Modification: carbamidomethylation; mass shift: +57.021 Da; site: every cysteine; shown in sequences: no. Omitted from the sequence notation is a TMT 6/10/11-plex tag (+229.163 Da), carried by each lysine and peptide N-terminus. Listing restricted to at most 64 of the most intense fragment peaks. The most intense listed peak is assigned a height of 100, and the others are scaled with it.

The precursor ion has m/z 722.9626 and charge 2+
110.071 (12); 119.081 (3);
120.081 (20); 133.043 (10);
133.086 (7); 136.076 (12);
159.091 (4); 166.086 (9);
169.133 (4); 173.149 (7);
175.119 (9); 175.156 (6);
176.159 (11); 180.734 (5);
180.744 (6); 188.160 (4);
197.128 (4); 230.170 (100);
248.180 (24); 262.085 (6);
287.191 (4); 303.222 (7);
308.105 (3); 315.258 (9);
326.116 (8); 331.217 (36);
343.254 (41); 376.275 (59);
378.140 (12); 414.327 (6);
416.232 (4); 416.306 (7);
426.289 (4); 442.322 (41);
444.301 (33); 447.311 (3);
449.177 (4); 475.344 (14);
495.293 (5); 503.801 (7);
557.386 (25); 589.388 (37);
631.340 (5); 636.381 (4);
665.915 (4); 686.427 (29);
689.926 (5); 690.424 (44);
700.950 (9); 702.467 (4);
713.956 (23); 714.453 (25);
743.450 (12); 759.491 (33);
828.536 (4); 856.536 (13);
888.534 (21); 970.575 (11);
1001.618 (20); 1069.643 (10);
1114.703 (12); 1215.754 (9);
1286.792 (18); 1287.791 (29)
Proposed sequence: TILEGINVK, 99%
PTMs: only the fixed ones
Chemical formula: C60[13C]8H119N13[15N]2O18
Precursor error: +2.8 ppm
Bonds covered: 8 of 8
Neutral mass: 1443.911 Da
Labelled peaks:
110.071 (12) = n/a; 119.081 (3) = n/a;
120.081 (20) = n/a; 133.043 (10) = n/a;
133.086 (7) = n/a; 136.076 (12) = n/a;
159.091 (4) = n/a; 166.086 (9) = n/a;
169.133 (4) = n/a; 173.149 (7) = n/a;
175.119 (9) = n/a; 175.156 (6) = n/a;
176.159 (11) = n/a; 180.734 (5) = n/a;
180.744 (6) = n/a; 188.160 (4) = n/a;
197.128 (4) = n/a; 230.170 (100) = whole tag;
248.180 (24) = n/a; 262.085 (6) = n/a;
287.191 (4) = n/a; 303.222 (7) = a1;
308.105 (3) = n/a; 315.258 (9) = n/a;
326.116 (8) = n/a; 331.217 (36) = b1;
343.254 (41) = n/a; 376.275 (59) = y1;
378.140 (12) = n/a; 414.327 (6) = n/a;
416.232 (4) = n/a; 416.306 (7) = a2;
426.289 (4) = b2-H2O; 442.322 (41) = n/a;
444.301 (33) = b2; 447.311 (3) = n/a;
449.177 (4) = n/a; 475.344 (14) = y2;
495.293 (5) = n/a; 503.801 (7) = n/a;
557.386 (25) = b3; 589.388 (37) = y3;
631.340 (5) = n/a; 636.381 (4) = n/a;
665.915 (4) = n/a; 686.427 (29) = b4;
689.926 (5) = n/a; 690.424 (44) = n/a;
700.950 (9) = n/a; 702.467 (4) = y4;
713.956 (23) = precursor-H2O(2+); 714.453 (25) = precursor-NH3(2+);
743.450 (12) = b5; 759.491 (33) = y5;
828.536 (4) = a6; 856.536 (13) = b6;
888.534 (21) = y6; 970.575 (11) = b7;
1001.618 (20) = y7; 1069.643 (10) = b8;
1114.703 (12) = y8; 1215.754 (9) = n/a;
1286.792 (18) = n/a; 1287.791 (29) = n/a

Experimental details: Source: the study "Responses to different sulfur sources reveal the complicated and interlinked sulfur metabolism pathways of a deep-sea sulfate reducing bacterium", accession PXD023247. Sample: Oceanidesulfovibrio marinus. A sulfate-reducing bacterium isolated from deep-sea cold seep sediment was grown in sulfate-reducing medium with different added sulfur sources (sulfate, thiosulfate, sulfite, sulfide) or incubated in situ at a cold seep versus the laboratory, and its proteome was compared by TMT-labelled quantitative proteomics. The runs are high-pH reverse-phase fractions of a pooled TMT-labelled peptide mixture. Experimental condition: run type: fraction series; strain: CS1; material: cells. For digestion, trypsin was used. Instrument = Q Exactive Plus; fragmentation = HCD.